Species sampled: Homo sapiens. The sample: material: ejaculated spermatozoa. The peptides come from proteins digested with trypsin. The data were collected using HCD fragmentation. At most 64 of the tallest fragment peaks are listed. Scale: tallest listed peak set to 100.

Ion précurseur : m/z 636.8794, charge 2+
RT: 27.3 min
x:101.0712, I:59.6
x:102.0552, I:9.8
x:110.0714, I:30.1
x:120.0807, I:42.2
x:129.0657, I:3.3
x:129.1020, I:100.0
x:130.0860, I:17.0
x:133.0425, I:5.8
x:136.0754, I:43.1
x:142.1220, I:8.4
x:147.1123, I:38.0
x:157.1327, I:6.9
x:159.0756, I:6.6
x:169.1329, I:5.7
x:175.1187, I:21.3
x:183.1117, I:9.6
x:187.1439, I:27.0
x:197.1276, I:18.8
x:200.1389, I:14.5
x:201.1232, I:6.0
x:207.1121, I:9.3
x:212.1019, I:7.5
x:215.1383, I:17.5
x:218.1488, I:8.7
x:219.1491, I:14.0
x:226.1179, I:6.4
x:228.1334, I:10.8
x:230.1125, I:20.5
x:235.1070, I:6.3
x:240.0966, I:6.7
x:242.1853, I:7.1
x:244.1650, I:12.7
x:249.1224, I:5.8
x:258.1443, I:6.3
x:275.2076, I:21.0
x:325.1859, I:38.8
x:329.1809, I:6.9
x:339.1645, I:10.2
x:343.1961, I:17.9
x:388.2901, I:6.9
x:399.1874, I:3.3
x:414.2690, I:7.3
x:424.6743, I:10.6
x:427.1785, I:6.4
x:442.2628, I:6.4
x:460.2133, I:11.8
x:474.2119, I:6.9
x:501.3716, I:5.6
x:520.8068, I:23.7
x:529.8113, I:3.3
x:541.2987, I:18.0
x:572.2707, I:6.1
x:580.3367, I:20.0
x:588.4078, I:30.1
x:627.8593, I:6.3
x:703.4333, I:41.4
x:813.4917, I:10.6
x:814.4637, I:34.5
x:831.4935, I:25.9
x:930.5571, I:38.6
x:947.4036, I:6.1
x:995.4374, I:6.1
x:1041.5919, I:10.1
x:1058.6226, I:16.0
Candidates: {"LTQVQN(+0.98)SLLKK": "99%"}
Mods: deamidation on N6
Monoisotopic mass: 1271.7449 Da
Precursor mass error: -0.5 ppm
From protein: Polyamine-modulated factor 1-binding protein 1 (PMFBP1, Q8TBY8)
Protein positions: 417-427
Order not fixed by the main ion series: none
Peak assignments: y1 (147.11), y2 (275.21), y3 (388.29), y4 (501.37), y5 (588.41), y6 (703.43), y7 (831.49), y8 (930.56), y9 (1058.62), y9++ (529.81), y10++ (580.34), b2 (215.14), b3 (343.20), b4 (442.26), y1-H2O (129.10), y1-NH3 (130.09), y7-NH3 (814.46), y9-NH3 (1041.59), y9-H2O++ (520.81), b2-H2O (197.13), b3-H2O (325.19), a2 (187.14), a4 (414.27), int(SL-H2O) (183.11), int(QV-CO) (200.14), int(SL) (201.12), int(TQ-H2O) (212.10), int(QV) (228.13), int(TQ) (230.11), int(LK) (242.19), int(TQV) (329.18), imm. Q (101.07)